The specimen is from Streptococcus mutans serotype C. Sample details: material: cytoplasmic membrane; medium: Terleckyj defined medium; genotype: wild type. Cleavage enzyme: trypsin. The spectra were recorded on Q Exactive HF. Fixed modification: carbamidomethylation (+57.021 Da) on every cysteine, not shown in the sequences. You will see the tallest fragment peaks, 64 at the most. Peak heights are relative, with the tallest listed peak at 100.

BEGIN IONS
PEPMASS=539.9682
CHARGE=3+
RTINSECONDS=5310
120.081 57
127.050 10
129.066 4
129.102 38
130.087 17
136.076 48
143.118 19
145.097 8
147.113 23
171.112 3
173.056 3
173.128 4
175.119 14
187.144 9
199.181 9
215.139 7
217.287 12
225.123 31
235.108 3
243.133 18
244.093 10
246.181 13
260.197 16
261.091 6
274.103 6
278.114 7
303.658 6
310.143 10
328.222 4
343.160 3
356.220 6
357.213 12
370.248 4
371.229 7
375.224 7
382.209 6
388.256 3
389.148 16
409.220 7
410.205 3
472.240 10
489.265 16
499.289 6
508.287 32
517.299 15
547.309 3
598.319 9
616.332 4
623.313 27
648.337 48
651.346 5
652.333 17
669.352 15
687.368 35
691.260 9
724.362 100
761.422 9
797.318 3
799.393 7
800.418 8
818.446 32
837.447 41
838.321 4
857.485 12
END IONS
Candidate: KSIEGTALGIMEQLK
Confidence: 99%
Other possibilities: none
PTMs: none
Monoisotopic mass: 1616.8807 Da
Error: +1.3 ppm
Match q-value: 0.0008
Protein's organism: Streptococcus mutans
Neutral mass: 1616.883 Da
Residues the ladder does not order: K1-T6
Fragment matches:
y1 +K	147.113
y2 +L	260.197
y3 +Q	388.256
y4 +E	517.299
y5 +M	648.337
y6 +I	761.422
y7 +G	818.446
b6	616.332
b7 +A	687.368
y1-H2O	129.102
y1-NH3	130.087
y3-H2O	370.248
y3-NH3	371.229
y4-H2O	499.289
b6-H2O	598.319
b7-H2O	669.352
internal MEQ	389.148